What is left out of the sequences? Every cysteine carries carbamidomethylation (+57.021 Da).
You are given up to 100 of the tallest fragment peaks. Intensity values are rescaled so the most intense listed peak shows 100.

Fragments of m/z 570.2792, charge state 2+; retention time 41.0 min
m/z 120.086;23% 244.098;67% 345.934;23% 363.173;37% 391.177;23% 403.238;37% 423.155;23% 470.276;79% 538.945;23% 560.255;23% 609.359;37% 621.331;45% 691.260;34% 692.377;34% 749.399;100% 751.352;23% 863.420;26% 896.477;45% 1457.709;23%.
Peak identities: 403.24 y3, 621.33 y5, 692.38 y6, 749.40 y7, 896.48 y8, 244.10 b3
Ranking:
1) AGDFGAAFVER (confident, 99%)
Mods: none | Calculated monoisotopic mass: 1138.5407 Da | Precursor error: +2.7 ppm | Share of listed intensity explained: 45% | Backbone bonds with an ion: 5 of 10 | From protein: 5-oxoprolinase (Oplah, Q8K010) | Location: 605-615 | Species: Mus musculus | Neutral mass: 1138.544 Da

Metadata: Sample: Mus musculus. The study asks how dysbiosis (altered gut flora, for example after antibiotic treatment) changes protein levels in mouse liver and kidney, focusing on drug-metabolizing enzymes and transporters relevant to pharmacokinetics. The peptides result from digestion with trypsin. Which instrument? TripleTOF 5600.